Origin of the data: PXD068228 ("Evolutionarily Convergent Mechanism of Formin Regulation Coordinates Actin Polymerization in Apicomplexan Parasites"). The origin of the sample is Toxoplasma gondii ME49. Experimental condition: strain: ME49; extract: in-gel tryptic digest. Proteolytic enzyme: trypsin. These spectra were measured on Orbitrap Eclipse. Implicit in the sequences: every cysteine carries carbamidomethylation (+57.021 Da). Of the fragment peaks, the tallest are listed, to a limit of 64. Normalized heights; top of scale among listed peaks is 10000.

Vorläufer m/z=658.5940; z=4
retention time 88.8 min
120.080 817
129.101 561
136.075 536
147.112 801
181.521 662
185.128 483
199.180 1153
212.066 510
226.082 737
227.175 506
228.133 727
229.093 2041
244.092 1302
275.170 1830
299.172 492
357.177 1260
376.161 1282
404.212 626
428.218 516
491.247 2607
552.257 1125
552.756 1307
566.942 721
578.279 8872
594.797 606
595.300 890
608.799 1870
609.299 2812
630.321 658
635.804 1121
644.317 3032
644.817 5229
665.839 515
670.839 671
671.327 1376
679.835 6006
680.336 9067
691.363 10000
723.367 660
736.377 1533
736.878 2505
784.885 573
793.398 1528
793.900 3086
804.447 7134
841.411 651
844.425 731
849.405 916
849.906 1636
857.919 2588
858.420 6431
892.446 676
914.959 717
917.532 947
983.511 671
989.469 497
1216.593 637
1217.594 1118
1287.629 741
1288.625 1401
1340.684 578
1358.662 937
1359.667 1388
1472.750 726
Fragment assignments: 147.112 y1 | 275.170 y3 | 404.212 y4 | 491.247 y5 | 578.279 y6 | 691.363 y7 | 804.447 y8 | 917.532 y9 | 229.093 b2 | 376.161 b3 | 989.469 b8 | 552.257 b9++ | 1216.593 b10 | 608.799 b10++ | 1287.629 b11 | 644.317 b11++ | 1358.662 b12 | 679.835 b12++ | 736.377 b13++ | 793.398 b14++ | 857.919 b15++ | 129.101 y1-H2O | 212.066 b2-NH3 | 635.804 b11-NH3++ | 671.327 b12-NH3++ | 784.885 b14-NH3++ | 849.405 b15-NH3++ | 185.128 internal LA | 199.180 internal LL-CO | 226.082 internal EN-H2O | 227.175 internal LL | 228.133 internal NL | 244.092 internal EN | 299.172 internal NLA | 357.177 internal ENL | 428.218 internal ENLA | 120.080 imm. F | 552.756 b9++ isotope | 609.299 b10++ isotope | 680.336 b12++ isotope | 736.878 b13++ isotope | 849.906 b15-NH3++ isotope | 1359.667 b12 isotope
Peptide: NNFPHLHENLAALNELLISSEGAK - almost certain, 99%
Mods: none | Precursor mass error: +0.6 ppm | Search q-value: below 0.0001 | Organism: Toxoplasma gondii | Precursor neutral mass: 2630.347 Da | Stretches of unproven order: P4-E8, G22-A23